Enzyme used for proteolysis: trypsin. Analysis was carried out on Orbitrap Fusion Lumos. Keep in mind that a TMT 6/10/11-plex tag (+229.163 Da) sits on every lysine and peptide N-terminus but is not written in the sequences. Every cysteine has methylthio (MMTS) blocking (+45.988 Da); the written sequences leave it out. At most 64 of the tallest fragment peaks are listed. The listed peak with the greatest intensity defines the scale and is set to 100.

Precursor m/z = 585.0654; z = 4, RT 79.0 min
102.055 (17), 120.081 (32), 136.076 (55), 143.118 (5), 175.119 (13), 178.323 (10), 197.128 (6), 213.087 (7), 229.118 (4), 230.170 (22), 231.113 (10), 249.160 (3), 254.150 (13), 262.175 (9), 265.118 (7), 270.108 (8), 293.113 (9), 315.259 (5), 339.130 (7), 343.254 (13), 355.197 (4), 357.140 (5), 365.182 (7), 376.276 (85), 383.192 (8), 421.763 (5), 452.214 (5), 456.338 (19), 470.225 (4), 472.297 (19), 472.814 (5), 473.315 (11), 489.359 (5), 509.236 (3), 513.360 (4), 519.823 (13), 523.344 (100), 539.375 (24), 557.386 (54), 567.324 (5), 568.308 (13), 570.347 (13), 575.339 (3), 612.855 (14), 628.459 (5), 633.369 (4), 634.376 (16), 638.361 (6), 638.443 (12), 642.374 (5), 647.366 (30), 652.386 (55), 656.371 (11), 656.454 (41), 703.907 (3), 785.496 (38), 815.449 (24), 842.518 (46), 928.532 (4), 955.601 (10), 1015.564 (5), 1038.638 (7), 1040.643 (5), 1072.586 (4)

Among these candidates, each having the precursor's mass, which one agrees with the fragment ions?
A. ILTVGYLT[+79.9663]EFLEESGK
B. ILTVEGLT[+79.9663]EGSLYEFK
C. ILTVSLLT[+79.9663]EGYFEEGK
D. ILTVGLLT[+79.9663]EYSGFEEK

B
Matching the b and y ions to the spectrum gives 5 for A, 15 for B, 5 for C and 5 for D.

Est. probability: 99%
Annotation: 376.276 is y1; 523.344 is y2; 262.175 is y2^2+; 652.386 is y3; 815.449 is y4; 928.532 is y5; 1015.564 is y6; 1072.586 is y7; 343.254 is b1; 456.338 is b2; 557.386 is b3; 656.454 is b4; 785.496 is b5; 842.518 is b6; 955.601 is b7; 634.376 is y3-18; 539.375 is b3-18; 638.443 is b4-18; 1038.638 is b8-98; 315.259 is a1; 628.459 is a4; 229.118 is int VE; 265.118 is int YE-28; 293.113 is int YE; 102.055 is imm(E); 120.081 is imm(F); 136.076 is imm(Y); 230.170 is tag ion